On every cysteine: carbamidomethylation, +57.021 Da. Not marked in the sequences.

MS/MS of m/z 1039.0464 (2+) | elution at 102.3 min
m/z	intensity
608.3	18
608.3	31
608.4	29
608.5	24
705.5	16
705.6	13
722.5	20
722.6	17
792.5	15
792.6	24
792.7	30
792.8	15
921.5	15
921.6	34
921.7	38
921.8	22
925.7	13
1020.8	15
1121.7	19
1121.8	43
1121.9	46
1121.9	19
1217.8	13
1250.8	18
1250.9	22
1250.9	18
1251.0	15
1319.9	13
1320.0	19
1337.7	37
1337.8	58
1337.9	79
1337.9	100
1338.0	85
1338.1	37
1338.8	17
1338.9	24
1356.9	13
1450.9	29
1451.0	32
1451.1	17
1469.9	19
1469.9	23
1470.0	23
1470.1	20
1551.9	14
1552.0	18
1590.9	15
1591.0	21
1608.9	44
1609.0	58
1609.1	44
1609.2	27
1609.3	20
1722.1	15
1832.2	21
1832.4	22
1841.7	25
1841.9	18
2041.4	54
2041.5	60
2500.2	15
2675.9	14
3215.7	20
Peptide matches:
- LNQIGTLSETVEAITMTQK [high]
Modifications: none | Elemental formula: C88H153N23O32S | Calculated mass: 2076.0773 Da | Matched intensity: 30% | Cleavages seen: 13 of 18 | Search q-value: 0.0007 | Residues whose order the peaks leave open: L1-N2, T15-K19
Fragment assignments:
y5 608.3
b7-18 722.5
y7 792.7
y8 921.7
y17^2 925.7
y9 1020.8
y10 1121.9
y11 1250.9
y12-18 1319.9
y12 1337.9
b13 1356.9
y13 1451.0
b14 1470.0
y14 1552.0
y15-18 1591.0
y15 1609.0
y16 1722.1
y17-18 1832.2

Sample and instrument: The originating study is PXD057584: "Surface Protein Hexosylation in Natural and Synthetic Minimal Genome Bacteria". The study covers Mycoplasmoides genitalium G37 and Mycoplasma mycoides subsp. capri str. GM12. Experimental condition: strain: JCVI-Syn3A; material: membrane-enriched cell fraction; genotype: synthetic minimal genome; medium: SP4 medium with 3 mg/mL maltose; time: stationary phase; extract: trypsin/Lys-C digest, C18 cleanup. Cleavage enzyme: trypsin. For these measurements the instrument was LTQ Orbitrap Velos Pro. Low-resolution MS/MS; allow 0.5 m/z on fragment masses.